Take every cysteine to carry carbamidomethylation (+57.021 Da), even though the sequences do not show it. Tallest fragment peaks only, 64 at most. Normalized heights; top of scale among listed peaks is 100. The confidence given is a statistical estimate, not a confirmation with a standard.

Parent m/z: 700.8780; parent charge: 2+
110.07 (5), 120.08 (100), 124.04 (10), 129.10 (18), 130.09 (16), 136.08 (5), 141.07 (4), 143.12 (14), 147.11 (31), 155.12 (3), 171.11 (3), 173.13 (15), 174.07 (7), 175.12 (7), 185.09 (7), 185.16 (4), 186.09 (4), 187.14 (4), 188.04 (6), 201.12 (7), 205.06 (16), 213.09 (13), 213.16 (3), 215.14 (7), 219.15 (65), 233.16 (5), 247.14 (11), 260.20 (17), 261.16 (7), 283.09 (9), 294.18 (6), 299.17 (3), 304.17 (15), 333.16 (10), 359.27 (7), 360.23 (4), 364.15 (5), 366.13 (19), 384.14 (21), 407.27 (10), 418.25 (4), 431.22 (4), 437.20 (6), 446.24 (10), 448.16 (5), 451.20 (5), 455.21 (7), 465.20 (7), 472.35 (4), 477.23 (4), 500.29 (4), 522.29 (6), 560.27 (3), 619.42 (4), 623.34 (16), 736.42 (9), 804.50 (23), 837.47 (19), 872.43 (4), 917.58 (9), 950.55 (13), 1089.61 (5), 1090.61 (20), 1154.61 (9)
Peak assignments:
F immonium	120.08
a2	219.15
y1	147.11
y10-CH4SO	1090.61
y7	837.47
y1-H2O	129.10
y2	260.20
y5	623.34
y1-NH3	130.09
int(GM(ox))	205.06
b3	304.17
y8	950.55
b2	247.14
y3	407.27
y10	1154.61
y6	736.42
int(FI)	261.16
int(LT)	215.14
y4	522.29
b4	451.20
int(TDF)	364.15
int(FI-CO)	233.16
b5-CH4SO	500.29
int(ITDF)	477.23
int(TITD)	431.22
int(LT-CO)	187.14
Putative peptide: FVGM(ox)LTITDFIK
ID confidence: 0.99
Could also be: none found
Molecular formula: C66H105N13O18S
Calculated monoisotopic mass: 1399.7421 Da
Precursor error: -0.5 ppm
Share of listed intensity explained: 60%
Cleavages seen: 10 of 11
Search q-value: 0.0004
Neutral mass: 1399.741 Da

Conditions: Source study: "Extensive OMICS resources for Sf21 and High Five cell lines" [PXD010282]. The study covers Spodoptera frugiperda and Trichoplusia ni. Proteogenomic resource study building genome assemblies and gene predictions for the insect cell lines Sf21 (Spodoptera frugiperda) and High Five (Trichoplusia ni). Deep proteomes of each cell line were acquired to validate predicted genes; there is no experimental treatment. Recorded for this sample: strain: Sf21; material: cells; extract: tryptic peptides, high pH reversed-phase prefractionated; method: MaxQuant Andromeda peak list, HCD FTMS. Proteolysis: trypsin. Peaks come from MaxQuant's processed lists, in which most multiply charged fragments are given as 1+.